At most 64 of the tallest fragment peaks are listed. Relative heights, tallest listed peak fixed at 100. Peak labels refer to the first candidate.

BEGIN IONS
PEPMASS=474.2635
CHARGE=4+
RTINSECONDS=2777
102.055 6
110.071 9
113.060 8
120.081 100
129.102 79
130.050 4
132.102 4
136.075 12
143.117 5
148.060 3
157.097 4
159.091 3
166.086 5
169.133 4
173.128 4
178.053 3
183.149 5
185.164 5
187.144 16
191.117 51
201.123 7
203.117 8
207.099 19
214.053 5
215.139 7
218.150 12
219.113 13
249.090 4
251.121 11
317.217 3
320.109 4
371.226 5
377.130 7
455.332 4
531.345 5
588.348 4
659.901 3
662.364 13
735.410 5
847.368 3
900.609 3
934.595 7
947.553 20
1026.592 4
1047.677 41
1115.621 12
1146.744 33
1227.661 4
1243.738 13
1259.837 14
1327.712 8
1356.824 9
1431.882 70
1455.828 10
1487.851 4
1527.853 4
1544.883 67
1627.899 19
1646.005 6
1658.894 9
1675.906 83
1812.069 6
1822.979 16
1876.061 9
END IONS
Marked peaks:
y2 218.150
y3 317.217
y5 531.345
y11 1115.621
y12 1243.738
y13 1356.824
y14 1487.851
y15 1544.883
y16 1675.906
y17 1822.979
b2 219.113
y2-NH3 201.123
y15-NH3 1527.853
b16-H2O 1658.894
a2 191.117
TI-CO internal 187.144
TI internal 215.139
MGM internal 320.109
Imm-F 120.081
Rank 1: AFMGMLKGDNLGKTIVKA, 99%
Calculated monoisotopic mass: 1893.0216 Da
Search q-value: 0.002
Protein match: Prostaglandin reductase 1 (PTGR1, Q14914)
Location: 312-329
Residues the ladder does not order: G8-K13, T14-I15, K17-A18

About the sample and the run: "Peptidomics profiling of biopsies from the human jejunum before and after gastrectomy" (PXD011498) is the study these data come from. Taxon: Homo sapiens. Digestion protocol: none (no protease). Data were collected on Q Exactive.